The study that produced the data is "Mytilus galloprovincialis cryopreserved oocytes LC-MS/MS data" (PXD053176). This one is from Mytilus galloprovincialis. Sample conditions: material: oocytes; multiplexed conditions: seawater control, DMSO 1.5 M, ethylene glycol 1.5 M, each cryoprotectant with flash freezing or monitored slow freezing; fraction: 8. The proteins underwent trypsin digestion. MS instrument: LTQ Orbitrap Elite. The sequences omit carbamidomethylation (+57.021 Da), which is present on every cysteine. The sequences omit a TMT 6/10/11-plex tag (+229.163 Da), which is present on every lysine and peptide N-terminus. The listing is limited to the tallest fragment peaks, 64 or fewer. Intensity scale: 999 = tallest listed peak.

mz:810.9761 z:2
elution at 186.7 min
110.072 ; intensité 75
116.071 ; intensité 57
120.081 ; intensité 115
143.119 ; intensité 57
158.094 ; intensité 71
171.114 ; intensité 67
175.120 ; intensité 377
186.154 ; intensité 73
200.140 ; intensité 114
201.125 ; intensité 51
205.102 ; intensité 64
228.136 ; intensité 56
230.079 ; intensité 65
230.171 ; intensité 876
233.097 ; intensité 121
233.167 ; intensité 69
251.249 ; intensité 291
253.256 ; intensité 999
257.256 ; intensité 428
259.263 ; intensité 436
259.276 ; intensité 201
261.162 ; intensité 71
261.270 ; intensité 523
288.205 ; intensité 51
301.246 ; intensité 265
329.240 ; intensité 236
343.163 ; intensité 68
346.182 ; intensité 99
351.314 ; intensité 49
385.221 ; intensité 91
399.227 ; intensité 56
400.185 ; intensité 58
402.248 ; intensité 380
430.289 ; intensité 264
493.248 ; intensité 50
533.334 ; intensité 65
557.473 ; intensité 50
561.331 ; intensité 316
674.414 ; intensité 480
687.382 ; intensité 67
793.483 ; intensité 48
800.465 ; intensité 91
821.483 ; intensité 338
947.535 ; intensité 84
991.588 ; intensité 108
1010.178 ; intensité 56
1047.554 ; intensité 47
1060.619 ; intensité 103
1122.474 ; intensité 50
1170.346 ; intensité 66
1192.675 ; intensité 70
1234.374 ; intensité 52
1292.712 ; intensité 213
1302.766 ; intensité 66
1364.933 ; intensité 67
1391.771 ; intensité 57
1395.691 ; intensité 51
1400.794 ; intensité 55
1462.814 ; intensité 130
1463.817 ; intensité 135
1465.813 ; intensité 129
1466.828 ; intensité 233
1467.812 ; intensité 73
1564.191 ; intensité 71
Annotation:
y1	175.120
y2	288.205
y3	402.248
y6	687.382
y7	800.465
y8	947.535
y9	1060.619
y11	1292.712
b1	329.240
b2	430.289
b3	561.331
b4	674.414
b5	821.483
b7	991.588
y1-NH3	158.094
y3-NH3	385.221
a1	301.246
a3	533.334
internal LDN	343.163
internal TML	346.182
internal LGLD	399.227
internal GLDN	400.185
internal TMLF	493.248
imm F	120.081
tag ion	230.171
Candidates:
1) VTMLFLGLDNIR, probability 99%
Molecular formula: C71[13C]4H126N17[15N]O19S; Calculated mass: 1619.9272 Da; Mass error: +6.4 ppm; Share of listed intensity explained: 48%; Backbone bonds with an ion: 10 of 11; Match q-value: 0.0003; Protein match: Aspartate--tRNA ligase, cytoplasmic (MGAL_10B051379, A0A8B6CA44); Position in protein: 376-387; Taxon: Mytilus galloprovincialis; Observed mass: 1619.938 Da